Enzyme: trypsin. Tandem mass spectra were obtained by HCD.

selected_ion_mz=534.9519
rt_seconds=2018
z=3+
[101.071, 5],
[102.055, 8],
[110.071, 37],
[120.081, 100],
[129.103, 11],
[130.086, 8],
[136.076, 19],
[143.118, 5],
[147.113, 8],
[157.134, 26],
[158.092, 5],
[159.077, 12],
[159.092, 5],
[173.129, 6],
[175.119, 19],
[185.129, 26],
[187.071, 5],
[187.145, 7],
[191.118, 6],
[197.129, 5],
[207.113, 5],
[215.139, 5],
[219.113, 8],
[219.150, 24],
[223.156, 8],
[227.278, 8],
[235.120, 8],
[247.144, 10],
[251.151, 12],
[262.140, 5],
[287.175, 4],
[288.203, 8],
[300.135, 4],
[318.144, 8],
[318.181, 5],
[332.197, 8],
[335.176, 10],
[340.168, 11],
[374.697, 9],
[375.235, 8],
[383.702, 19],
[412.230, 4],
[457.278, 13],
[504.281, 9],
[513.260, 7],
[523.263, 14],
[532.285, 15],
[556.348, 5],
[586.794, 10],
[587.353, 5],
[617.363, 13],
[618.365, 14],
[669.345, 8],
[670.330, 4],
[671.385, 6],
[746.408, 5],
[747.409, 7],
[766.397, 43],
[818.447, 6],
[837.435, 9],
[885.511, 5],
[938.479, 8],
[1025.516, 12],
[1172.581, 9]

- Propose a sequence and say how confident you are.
  IAFVFSTAPHGTAAGR
Conf.: 99%

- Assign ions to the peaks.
  110.071 -> imm H | 120.081 -> imm F | 157.134 -> a2 | 158.092 -> y1-NH3 | 159.077 -> internal-GT | 175.119 -> y1 | 185.129 -> b2 | 191.118 -> internal-AF-CO | 219.113 -> internal-AF | 219.150 -> internal-FV-CO | 235.120 -> internal-PH | 247.144 -> internal-FV | 318.181 -> internal-AFV | 332.197 -> b3 | 335.176 -> y7²⁺ | 374.697 -> y8-H2O²⁺ | 383.702 -> y8²⁺ | 513.260 -> y11²⁺ | 532.285 -> y6 | 586.794 -> y12²⁺ | 669.345 -> y7 | 766.397 -> y8 | 938.479 -> y10 | 1025.516 -> y11 | 1172.581 -> y12
Apparently also in the isolation window: HISGQFNAELESIR (3+, m/z 534.28): 251.151 -> b2 | 288.203 -> y2 | 375.235 -> y3 | 504.281 -> y4 | 523.263 -> b5 | 617.363 -> y5 | 670.330 -> b6 | 746.408 -> y6